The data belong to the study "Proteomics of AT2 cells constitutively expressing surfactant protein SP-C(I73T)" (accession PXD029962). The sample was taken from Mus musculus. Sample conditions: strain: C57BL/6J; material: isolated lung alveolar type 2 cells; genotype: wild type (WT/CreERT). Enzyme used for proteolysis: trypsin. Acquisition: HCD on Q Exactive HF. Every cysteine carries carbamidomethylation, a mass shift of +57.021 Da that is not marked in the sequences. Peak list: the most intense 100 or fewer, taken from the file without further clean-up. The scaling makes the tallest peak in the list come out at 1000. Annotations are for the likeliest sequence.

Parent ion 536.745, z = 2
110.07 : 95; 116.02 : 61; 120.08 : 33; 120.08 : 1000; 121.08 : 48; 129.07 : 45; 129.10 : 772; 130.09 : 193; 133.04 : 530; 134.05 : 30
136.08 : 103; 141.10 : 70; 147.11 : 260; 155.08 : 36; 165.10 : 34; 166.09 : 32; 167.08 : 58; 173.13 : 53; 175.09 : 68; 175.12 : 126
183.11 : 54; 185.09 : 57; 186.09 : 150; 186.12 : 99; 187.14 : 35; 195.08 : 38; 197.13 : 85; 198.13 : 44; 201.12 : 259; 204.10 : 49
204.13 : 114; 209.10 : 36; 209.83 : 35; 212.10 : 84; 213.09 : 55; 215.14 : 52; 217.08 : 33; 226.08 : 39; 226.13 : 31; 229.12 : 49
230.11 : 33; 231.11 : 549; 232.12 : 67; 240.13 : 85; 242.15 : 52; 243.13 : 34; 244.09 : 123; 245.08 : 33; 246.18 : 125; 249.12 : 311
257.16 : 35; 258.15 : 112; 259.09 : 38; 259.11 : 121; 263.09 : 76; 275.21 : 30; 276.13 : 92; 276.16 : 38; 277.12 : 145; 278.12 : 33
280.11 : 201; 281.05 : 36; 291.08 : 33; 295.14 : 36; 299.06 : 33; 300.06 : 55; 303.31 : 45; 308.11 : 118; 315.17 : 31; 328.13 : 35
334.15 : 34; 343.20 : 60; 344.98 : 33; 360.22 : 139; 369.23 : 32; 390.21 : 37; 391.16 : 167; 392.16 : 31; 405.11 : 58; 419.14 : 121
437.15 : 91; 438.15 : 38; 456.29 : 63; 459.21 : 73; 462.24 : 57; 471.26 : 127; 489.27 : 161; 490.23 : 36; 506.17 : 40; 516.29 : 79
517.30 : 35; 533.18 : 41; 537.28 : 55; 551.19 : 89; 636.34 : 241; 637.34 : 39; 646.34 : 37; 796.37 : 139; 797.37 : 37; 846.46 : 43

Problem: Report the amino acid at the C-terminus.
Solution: Lysine (K)

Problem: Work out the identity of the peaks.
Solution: 147.11 is y1+ +K | 246.18 is y2+ +V | 360.22 is y3+ +N | 489.27 is y4+ +E | 636.34 is y5+ +F | 796.37 is y6+ +C | 277.12 is b2+ +EF | 437.15 is b3+ +C | 129.10 is y1-H2O+ | 130.09 is y1-NH3+ | 343.20 is y3-NH3+ | 471.26 is y4-H2O+ | 259.11 is b2-H2O+ | 419.14 is b3-H2O+ | 249.12 is a2+ | 391.16 is int FEN | 490.23 is int FENV | 551.19 is int CFEN | 120.08 is immonium F | 133.04 is immonium C(cam) | 121.08 is immonium F isotope | 134.05 is immonium C(cam) isotope | 278.12 is b2+ isotope | 392.16 is int FEN isotope | 438.15 is b3+ isotope | 637.34 is y5+ isotope | 797.37 is y6+ isotope

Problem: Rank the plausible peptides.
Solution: EFCFENVK 99%

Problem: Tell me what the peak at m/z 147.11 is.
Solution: The identity of the m/z 147.11 peak is y1+: the last residue (K), charge 1+.